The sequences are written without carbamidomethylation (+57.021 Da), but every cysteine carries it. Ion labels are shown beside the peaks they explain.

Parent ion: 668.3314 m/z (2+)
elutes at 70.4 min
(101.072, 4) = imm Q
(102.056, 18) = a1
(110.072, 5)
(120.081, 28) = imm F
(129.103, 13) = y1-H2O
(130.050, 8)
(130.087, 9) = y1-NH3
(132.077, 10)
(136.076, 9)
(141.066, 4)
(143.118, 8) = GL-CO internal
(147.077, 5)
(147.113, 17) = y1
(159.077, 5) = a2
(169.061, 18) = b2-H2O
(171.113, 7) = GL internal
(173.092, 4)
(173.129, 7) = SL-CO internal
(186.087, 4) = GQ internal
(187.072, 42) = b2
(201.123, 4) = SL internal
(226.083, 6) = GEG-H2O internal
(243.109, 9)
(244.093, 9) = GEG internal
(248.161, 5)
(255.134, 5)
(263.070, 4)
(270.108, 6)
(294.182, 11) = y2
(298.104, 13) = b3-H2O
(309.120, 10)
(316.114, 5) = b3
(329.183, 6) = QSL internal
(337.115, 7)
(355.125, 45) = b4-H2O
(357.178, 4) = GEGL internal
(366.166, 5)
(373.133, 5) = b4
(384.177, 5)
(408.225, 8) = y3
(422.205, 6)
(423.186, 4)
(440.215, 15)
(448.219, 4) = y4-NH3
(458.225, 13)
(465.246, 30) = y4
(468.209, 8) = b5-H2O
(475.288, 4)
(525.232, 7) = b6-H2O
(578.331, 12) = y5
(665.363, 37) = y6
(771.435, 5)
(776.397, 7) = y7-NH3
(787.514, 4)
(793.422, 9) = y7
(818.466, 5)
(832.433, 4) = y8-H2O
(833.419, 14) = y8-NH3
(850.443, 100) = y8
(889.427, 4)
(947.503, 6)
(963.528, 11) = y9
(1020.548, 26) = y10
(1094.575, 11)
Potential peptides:
1) EGEGLGQSLGNFK: firm
PTMs: none
Chemical formula: C57H90N16O21
Explained intensity: 76%
Source protein: Tripartite motif-containing protein 29 (TRIM29, Q14134)
Location: 401-413
Species: Homo sapiens
Residues whose order the peaks leave open: E1-G2

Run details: The specimen is from Homo sapiens. Sample details: material: saliva; clinical group: healthy; fraction: 3. Fragmentation was done with HCD.